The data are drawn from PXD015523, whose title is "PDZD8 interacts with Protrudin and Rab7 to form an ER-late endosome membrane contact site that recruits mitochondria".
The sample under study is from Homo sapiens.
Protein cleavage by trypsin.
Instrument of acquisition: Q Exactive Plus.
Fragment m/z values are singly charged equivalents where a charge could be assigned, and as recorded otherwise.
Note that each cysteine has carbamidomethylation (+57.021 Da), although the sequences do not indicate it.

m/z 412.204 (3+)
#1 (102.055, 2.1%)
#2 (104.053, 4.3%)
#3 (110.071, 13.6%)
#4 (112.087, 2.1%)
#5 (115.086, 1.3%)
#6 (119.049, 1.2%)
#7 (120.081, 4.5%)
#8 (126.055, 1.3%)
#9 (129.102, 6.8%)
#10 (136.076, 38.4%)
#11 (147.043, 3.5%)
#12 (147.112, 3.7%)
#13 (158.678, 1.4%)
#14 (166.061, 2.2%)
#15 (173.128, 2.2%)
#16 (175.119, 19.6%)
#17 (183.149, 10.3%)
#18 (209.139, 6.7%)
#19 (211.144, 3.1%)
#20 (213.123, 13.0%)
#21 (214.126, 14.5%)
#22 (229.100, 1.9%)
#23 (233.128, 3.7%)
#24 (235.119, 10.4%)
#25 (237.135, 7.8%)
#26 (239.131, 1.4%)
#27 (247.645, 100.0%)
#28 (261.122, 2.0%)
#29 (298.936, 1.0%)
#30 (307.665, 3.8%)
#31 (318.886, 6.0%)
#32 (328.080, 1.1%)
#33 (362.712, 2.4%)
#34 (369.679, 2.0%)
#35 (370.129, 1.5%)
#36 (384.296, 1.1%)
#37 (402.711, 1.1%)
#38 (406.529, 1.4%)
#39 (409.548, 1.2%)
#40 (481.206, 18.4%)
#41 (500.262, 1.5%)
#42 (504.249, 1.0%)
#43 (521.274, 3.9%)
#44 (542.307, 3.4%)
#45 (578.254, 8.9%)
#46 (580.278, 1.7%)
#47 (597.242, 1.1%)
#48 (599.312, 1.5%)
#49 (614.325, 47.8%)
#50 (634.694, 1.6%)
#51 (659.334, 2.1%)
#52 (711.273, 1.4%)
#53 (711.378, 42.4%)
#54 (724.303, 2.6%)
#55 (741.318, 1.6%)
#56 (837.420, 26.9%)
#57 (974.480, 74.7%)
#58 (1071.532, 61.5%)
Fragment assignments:
mz,ion
175.119,y1 +R
247.645,y3 2+ +YR
369.679,y5 2+ +ED
837.420,y6 +V
974.480,y7 +H
1071.532,y8 +P
261.122,b2 +YP
741.318,b6
239.131,y3-NH3 2+
233.128,a2
406.529,p-NH3 3+
209.139,int HV-CO
235.119,int PH
237.135,int HV
481.206,int HVED
578.254,int PHVED
102.055,immonium E
110.071,immonium H
112.087,immonium R-NH3
136.076,immonium Y
Call: YPHVEDYRR
Conf.: 99%
Alternative assignments: none
Modifications: none
Elemental formula: C55H79N17O16
Monoisotopic mass: 1233.5891 Da
Explained intensity: 66%
Bond coverage: 6 of 8
Observed mass: 1233.590 Da
Residues the ladder does not order: E5-D6, Y7-R8